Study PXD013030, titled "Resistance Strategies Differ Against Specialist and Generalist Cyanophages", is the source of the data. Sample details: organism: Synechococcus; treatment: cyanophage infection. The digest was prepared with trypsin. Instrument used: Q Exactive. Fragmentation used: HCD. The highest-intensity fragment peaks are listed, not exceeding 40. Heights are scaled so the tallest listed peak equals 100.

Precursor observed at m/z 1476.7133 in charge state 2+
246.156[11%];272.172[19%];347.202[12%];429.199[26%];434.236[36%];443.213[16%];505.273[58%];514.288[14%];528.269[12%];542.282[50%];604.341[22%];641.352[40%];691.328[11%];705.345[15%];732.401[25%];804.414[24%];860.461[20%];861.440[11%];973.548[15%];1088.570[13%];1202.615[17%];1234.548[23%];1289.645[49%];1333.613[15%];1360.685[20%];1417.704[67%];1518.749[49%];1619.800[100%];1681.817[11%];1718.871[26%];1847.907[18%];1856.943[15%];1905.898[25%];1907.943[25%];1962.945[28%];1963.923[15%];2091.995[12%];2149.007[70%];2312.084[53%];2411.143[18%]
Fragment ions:
| m/z | ion |
|---|---|
| 246.156 | y2 |
| 347.202 | y3 |
| 429.199 | b4 |
| 434.236 | y4 |
| 443.213 | int. AEEI |
| 505.273 | y5 |
| 514.288 | a5 |
| 542.282 | b5 |
| 604.341 | y6 |
| 641.352 | b6 |
| 732.401 | y7 |
| 804.414 | b7 |
| 860.461 | y8 |
| 861.440 | b8 |
| 973.548 | y9 |
| 1088.570 | y10 |
| 1202.615 | y11 |
| 1234.548 | b11 |
| 1289.645 | y12 |
| 1333.613 | b12 |
| 1360.685 | y13 |
| 1417.704 | y14 |
| 1518.749 | y15 |
| 1619.800 | y16 |
| 1718.871 | y17 |
| 1847.907 | y18 |
| 1962.945 | y19 |
| 2091.995 | y20 |
| 2149.007 | y21 |
| 2312.084 | y22 |
| 2411.143 | y23 |
Top candidate: VAEEIVYGEDEVTTGASNDLQQVASTAR - 99%
Calculated mass: 2951.3996 Da
Error: +4.2 ppm
Intensity explained: 87%
Bonds covered: 23 of 27
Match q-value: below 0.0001
Measured neutral mass: 2951.412 Da
Order taken from the database: V1-E4, A27-R28